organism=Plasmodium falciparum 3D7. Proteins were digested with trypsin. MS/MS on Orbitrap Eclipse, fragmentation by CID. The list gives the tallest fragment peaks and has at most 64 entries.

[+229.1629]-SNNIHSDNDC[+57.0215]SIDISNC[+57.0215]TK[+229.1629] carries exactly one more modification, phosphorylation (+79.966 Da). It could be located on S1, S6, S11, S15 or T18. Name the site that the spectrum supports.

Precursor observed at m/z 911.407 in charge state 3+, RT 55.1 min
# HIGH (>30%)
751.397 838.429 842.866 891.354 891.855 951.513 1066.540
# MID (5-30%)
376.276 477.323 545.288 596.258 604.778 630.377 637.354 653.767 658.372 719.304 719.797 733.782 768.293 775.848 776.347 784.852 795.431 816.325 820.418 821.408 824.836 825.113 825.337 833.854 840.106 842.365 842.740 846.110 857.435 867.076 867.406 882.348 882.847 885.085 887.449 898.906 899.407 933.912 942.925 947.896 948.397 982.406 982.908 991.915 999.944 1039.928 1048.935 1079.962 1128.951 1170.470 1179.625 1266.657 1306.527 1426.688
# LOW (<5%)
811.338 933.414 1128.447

The peptide is [+229.1629]-SNNIHS[+79.9663]DNDC[+57.0215]SIDISNC[+57.0215]TK[+229.1629]; the site is S6. On the basis of b3 at 545.288, b4 at 658.372 and b5 at 795.431, the site that fits is S6, not S1. Placement on S6 fits b9^2 at 653.767, b10^2 at 733.782 and y10 at 1426.688; placement on S11 does not. Judged by y5 at 838.429, b13^2 at 891.354 and y7 at 1066.540, the fit is to S6 and not to S15.

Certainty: firm, 99%
Fragment matches: y1 = 376.276, y2 = 477.323, y3 = 637.354, y4 = 751.397, y5 = 838.429, y6 = 951.513, y7 = 1066.540, y8 = 1179.625, y9 = 1266.657, y10 = 1426.688, b3 = 545.288, b4 = 658.372, b5 = 795.431, b8^2 = 596.258, b9 = 1306.527, b9^2 = 653.767, b10^2 = 733.782, b13^2 = 891.354, b14^2 = 947.896, b17^2 = 1128.447, y5-H2O = 820.418, y5-NH3 = 821.408, b9-H3PO4^2 = 604.778, b11-H2O^2 = 768.293, b12-H3PO4^2 = 784.852, b12-H2O^2 = 824.836, b13-H3PO4^2 = 842.365, b13-H2O^2 = 882.348, b13-NH3^2 = 882.847, b14-H3PO4^2 = 898.906, b15-H2O^2 = 982.406, b15-NH3^2 = 982.908, b16-NH3^2 = 1039.928, b18-NH3^2 = 1170.470, a4 = 630.377, b12-H2O^2 13C = 825.337, b13-H3PO4^2 13C = 842.866, b13^2 13C = 891.855, b14-H3PO4^2 13C = 899.407, b14^2 13C = 948.397, b17^2 13C = 1128.951